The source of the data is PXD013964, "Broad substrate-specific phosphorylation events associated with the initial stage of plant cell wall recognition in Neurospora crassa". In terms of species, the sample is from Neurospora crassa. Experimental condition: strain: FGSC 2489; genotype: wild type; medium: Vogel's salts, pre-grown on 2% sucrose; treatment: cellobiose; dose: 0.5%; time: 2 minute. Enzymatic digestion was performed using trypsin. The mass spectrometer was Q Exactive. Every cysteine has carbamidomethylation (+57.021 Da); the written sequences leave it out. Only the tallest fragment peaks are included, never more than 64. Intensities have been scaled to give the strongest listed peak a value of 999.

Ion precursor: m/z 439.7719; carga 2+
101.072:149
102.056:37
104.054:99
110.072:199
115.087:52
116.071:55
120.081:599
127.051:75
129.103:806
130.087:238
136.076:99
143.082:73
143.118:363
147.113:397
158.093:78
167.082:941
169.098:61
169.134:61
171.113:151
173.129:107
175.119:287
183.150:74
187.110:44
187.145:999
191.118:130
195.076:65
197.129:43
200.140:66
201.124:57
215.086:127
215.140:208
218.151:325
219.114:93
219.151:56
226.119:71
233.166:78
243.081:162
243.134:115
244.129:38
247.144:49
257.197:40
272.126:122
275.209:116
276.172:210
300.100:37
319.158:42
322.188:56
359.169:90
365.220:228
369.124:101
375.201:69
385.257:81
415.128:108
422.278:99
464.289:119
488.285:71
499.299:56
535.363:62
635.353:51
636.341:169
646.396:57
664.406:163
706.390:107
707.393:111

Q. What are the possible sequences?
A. TLEIFKK
Estimated probability: 0.99

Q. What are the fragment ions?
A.
147.113  y1
275.209  y2
422.278  y3
535.363  y4
664.406  y5
215.140  b2
129.103  y1-H2O
130.087  y1-NH3
257.197  y2-H2O
646.396  y5-H2O
197.129  b2-H2O
187.145  a2
102.056  imm(E)
120.081  imm(F)

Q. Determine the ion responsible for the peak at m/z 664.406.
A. The signal at m/z 664.406 is annotated y5: the last 5 residues (EIFKK), charge 1+.

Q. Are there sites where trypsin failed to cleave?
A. The number of missed sites is 1: after K6.